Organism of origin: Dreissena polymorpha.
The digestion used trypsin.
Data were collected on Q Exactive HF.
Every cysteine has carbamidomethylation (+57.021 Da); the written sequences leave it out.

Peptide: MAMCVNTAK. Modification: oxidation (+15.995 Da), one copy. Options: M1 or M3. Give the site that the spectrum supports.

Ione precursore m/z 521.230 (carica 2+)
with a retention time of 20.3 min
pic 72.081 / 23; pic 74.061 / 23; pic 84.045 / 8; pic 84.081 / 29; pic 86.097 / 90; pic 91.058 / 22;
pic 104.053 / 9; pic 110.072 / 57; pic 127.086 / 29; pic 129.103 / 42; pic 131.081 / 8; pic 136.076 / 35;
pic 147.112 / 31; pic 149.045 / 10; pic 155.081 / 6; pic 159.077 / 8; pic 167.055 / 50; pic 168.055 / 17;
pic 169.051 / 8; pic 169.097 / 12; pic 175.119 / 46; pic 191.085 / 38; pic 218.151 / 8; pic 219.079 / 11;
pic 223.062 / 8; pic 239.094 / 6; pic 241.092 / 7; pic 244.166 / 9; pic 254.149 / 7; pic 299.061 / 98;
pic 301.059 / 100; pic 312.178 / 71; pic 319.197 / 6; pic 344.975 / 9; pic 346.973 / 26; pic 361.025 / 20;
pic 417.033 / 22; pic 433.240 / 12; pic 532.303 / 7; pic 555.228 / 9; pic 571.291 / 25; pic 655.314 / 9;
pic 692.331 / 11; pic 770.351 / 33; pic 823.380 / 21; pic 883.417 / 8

site: M1 | peptide: M(+15.99)AMCVNTAK. M1, not M3, is consistent with b2+ at 219.079 and y7+ at 823.380.

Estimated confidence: 0.99
Fragment assignments:
72.081	V immonium
74.061	T immonium
84.081	K-NH3 immonium
104.053	M immonium
129.103	y1-H2O+
147.112	y1+
155.081	b2-CH4SO+
191.085	a2+
218.151	y2+
219.079	b2+
319.197	y3+
433.240	y4+
532.303	y5+
692.331	y6+
823.380	y7+